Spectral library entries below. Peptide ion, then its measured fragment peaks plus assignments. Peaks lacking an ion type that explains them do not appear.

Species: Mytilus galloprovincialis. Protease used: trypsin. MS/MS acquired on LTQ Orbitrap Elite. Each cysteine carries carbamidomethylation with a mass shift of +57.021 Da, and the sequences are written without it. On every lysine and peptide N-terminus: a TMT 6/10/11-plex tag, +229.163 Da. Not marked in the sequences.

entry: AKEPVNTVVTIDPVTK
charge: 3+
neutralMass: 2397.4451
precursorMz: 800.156
x: [230.1704, 330.1675, 376.2760, 477.3242, 549.3420, 576.3918, 599.8622, 640.3899, 649.3986, 658.4660, 673.4454, 698.9368, 759.5139, 787.5098, 788.4701, 884.5568, 901.5565, 955.6332, 983.6259, 1002.6023, 1097.6680, 1101.6765, 1170.7268, 1198.7158, 1297.7789, 1611.9537]
rel_int: [48, 2, 28, 29, 4, 9, 6, 2, 4, 3, 100, 2, 3, 12, 23, 2, 8, 2, 6, 14, 12, 12, 2, 6, 4, 3]
ion: ["tag ion", "int. TID", "y1", "y2", "b6^2", "y3", "b7^2", "b8-H2O^2", "b8^2", "b2", "y4", "b9^2", "a3", "b3", "y5", "b4", "y6", "a5", "b5", "y7", "b6", "y8", "a7", "b7", "b8", "y13"]
Estimated confidence: firm

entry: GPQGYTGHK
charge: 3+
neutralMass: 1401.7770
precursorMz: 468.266
x: [101.0706, 110.0711, 136.0756, 167.0924, 195.0871, 226.1183, 230.1701, 257.1706, 259.1971, 283.1395, 287.1915, 296.1358, 304.1291, 322.1404, 359.2489, 376.2755, 384.2449, 484.3079, 512.3027, 513.3342, 541.3280, 552.2969, 569.3235, 570.3605, 653.3917, 671.4028, 704.3918, 715.3583, 732.3869, 805.4351, 815.4197, 833.4349, 862.4606, 890.4543]
rel_int: [3, 52, 97, 5, 7, 5, 63, 3, 2, 2, 28, 2, 3, 2, 2, 85, 2, 15, 30, 29, 15, 12, 100, 36, 2, 30, 38, 3, 25, 5, 2, 10, 3, 9]
ion: ["imm Q", "imm H", "imm Y", "int. GH-CO", "int. GH", "int. PQ", "tag ion", "y2^2", "a1", "int. PQG", "b1", "int. TGH", "int. GYT-H2O", "int. GYT", "y1-NH3", "y1", "b2", "a3", "b3", "y2", "a4", "b4-NH3", "b4", "y3", "y4-H2O", "y4", "a5", "b5-NH3", "b5", "a6", "b6-H2O", "b6", "a7", "b7"]
Estimated confidence: firm

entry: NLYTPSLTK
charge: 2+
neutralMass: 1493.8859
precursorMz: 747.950
x: [136.0755, 230.1700, 316.2186, 344.2133, 376.2749, 429.3027, 457.2985, 477.3226, 592.3620, 620.3569, 721.4136, 774.4921, 875.5331]
rel_int: [16, 100, 21, 56, 51, 20, 39, 13, 21, 51, 22, 73, 32]
ion: ["imm Y", "tag ion", "a1", "b1", "y1", "a2", "b2", "y2", "a3", "b3", "b4", "y5", "y6"]
Estimated confidence: firm

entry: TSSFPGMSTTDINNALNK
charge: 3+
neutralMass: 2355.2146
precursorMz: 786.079
x: [104.0532, 120.0810, 155.0822, 230.1704, 286.1230, 300.1307, 376.2759, 418.2516, 473.2946, 487.2737, 490.3185, 505.2819, 603.4041, 624.3550, 652.3515, 674.4387, 788.4880, 806.4252, 885.4999, 902.5289, 909.4697, 937.4646, 1024.4906, 1125.5479, 1341.6233]
rel_int: [9, 14, 9, 62, 6, 6, 22, 5, 7, 5, 41, 22, 36, 25, 100, 18, 18, 99, 5, 19, 15, 38, 17, 7, 25]
ion: ["imm M", "imm F", "int. PG", "tag ion", "int. PGM", "int. NNA", "y1", "b2", "y2-NH3", "b3-H2O", "y2", "b3", "y3", "a4", "b4", "y4", "y5", "b6", "y6-NH3", "y6", "a7", "b7", "b8", "b9", "b11"]
Estimated confidence: firm

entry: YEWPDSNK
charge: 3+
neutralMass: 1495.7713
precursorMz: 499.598
x: [102.0546, 136.0755, 159.0916, 185.0919, 213.0863, 230.1698, 365.2386, 376.2747, 393.2330, 473.2911, 490.3187, 494.2808, 522.2756, 577.3500, 674.3643, 680.3600, 692.3755, 708.3533]
rel_int: [6, 4, 48, 6, 8, 44, 11, 16, 27, 4, 14, 27, 100, 27, 9, 29, 27, 24]
ion: ["imm E", "imm Y", "imm W", "int. PD-CO", "int. PD", "tag ion", "a1", "y1", "b1", "y2-NH3", "y2", "a2", "b2", "y3", "y4-H2O", "a3", "y4", "b3"]
Estimated confidence: firm